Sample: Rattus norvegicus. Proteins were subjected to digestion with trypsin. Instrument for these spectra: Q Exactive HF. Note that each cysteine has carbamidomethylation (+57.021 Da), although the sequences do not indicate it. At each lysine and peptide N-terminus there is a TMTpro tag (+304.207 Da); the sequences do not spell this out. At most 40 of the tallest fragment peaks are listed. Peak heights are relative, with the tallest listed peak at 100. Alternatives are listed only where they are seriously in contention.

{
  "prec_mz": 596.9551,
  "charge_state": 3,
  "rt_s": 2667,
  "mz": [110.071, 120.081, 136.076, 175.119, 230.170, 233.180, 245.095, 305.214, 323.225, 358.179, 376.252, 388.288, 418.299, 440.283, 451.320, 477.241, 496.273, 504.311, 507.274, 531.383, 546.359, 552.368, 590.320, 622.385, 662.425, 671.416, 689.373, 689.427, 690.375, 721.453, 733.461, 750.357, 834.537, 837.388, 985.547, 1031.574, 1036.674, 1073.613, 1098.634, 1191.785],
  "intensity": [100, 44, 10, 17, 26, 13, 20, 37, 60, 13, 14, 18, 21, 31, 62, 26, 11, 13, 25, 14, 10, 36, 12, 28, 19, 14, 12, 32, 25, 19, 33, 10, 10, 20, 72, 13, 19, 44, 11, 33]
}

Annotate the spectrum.
y1 (175.119), y4 (477.241), y5 (590.320), y6 (750.357), y7 (837.388), b1 (376.252), b2 (504.311), b4 (690.375), F immonium (120.081), whole tag (305.214)

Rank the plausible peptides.
AQADFDSCISSQR - very strong, 99%

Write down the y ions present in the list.
y1, y4, y5, y6 and y7.

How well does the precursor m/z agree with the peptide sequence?
Error in ppm: +0.1 (calculated m/z 596.9550).

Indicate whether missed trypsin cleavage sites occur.
No.

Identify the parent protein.
Proline-rich coiled-coil 2B (Prrc2b, D3ZZ51), residues 837 to 849.